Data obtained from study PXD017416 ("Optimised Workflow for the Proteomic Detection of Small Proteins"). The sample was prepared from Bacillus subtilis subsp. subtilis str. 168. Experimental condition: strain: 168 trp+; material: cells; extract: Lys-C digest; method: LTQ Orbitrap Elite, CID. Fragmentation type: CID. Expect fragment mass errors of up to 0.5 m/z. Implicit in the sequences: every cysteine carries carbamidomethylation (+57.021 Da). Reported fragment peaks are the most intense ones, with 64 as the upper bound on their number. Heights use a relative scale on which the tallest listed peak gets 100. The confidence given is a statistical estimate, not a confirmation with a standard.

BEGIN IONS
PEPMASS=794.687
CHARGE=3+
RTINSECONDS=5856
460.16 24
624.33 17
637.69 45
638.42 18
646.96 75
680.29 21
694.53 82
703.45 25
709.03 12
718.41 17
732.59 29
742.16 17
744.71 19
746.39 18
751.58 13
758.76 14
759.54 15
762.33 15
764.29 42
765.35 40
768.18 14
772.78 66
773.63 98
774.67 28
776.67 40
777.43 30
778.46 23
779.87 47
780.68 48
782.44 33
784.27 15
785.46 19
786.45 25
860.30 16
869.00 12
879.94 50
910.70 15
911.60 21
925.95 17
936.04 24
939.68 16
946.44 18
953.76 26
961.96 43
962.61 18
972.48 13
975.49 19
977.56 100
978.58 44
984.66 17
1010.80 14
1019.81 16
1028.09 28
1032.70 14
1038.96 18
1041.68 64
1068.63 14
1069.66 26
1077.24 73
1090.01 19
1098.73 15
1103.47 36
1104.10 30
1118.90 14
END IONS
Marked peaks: 460.16 is y5+; 624.33 is b6+; 703.45 is b12++; 718.41 is y13++; 879.94 is y15++; 911.60 is b15++; 961.96 is b16++; 977.56 is y9+; 978.58 is y9+ 13C; 1010.80 is b17++; 1038.96 is b18++; 1041.68 is y18++; 1098.73 is y19++; 1103.47 is b19++
Proposed peptides: {"GENPLIWHPDMDREMTPGESA": "99%"}
Modifications: none
Chemical formula: C101H152N28O35S2
Share of listed intensity explained: 26%
Cleavages seen: 10 of 20
Organism: Bacillus subtilis
Residues whose order the peaks leave open: G1-E2, P4-I6, W7-H8, P9-D12, R13-M15, S20-A21